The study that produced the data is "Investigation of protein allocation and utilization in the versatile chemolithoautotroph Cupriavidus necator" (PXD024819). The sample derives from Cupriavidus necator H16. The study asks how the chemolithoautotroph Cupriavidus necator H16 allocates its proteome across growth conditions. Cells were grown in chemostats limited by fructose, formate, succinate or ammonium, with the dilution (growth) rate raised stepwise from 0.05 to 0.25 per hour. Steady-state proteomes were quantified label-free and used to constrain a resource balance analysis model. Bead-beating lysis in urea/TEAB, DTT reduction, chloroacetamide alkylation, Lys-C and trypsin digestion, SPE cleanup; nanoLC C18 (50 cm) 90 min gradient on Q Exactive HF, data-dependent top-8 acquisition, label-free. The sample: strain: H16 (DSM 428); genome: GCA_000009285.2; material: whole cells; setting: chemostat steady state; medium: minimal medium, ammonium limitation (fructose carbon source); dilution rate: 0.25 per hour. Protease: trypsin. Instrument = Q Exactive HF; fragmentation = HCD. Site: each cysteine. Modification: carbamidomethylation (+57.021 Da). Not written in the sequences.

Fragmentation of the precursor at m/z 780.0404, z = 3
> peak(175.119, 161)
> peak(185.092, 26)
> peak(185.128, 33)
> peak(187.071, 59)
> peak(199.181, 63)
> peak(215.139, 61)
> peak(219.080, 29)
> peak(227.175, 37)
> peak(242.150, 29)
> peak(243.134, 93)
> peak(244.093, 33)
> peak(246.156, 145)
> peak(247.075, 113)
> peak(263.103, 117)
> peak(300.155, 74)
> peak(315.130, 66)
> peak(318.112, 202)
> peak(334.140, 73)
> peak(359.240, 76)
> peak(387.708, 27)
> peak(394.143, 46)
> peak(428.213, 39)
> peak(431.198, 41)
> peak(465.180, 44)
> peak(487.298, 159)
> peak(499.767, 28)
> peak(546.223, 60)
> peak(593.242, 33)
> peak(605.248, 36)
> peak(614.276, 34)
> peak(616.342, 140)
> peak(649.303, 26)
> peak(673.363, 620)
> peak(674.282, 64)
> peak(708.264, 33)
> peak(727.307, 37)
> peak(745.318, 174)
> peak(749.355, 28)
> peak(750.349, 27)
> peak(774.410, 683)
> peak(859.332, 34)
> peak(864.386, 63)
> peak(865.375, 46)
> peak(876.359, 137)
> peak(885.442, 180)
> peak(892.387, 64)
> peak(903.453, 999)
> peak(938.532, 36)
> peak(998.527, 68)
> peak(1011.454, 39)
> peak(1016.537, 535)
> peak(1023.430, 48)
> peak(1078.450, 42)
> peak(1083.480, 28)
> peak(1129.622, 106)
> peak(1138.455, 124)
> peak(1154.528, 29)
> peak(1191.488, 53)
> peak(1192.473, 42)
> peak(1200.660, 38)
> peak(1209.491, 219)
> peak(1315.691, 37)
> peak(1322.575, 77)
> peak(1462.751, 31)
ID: MN[Deamidated]ALDQAMFDALIETGEQLAR (confidence 95%)
Formula: C99H160N26O35S2; Error: +0.6 ppm; Explained intensity: 92%; Bond coverage: 19 of 20; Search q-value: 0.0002; Precursor neutral mass: 2337.099 Da; Stretches of unproven order: M1-N2
Labelled peaks:
* 903.453 = y8+
* 774.410 = y7+
* 673.363 = y6+
* 1016.537 = y9+
* 1209.491 = b11+
* 318.112 = b3+
* 885.442 = y8-H2O+
* 745.318 = b7+
* 175.119 = y1+
* 487.298 = y4+
* 246.156 = y2+
* 616.342 = y5+
* 876.359 = b8+
* 1138.455 = b10+
* 263.103 = FD internal
* 247.075 = b2+
* 1129.622 = y10+
* 243.134 = IE internal
* 1322.575 = b12+
* 359.240 = y3+
* 300.155 = N[Deamidated]AL internal
* 334.140 = FDA internal
* 998.527 = y9-H2O+
* 315.130 = DQA internal
* 674.282 = b6+
* 199.181 = LI-CO internal
* 215.139 = IE-CO internal
* 546.223 = b5+
* 187.071 = N[Deamidated]A internal
* 1191.488 = b11-H2O+
* 1023.430 = b9+
* 394.143 = MFD internal
* 465.180 = AMFD internal
* 1192.473 = b11-NH3+
* 431.198 = b4+
* 428.213 = ALDQ internal
* 1200.660 = y11+
* 227.175 = LI internal
* 727.307 = b7-H2O+
* 1315.691 = y12+
* 859.332 = b8-NH3+
* 185.128 = AL internal
* 244.093 = DQ internal
* 1462.751 = y13+
* 242.150 = QL internal
* 219.080 = a2+
* 499.767 = y9-H2O++
* 387.708 = y7++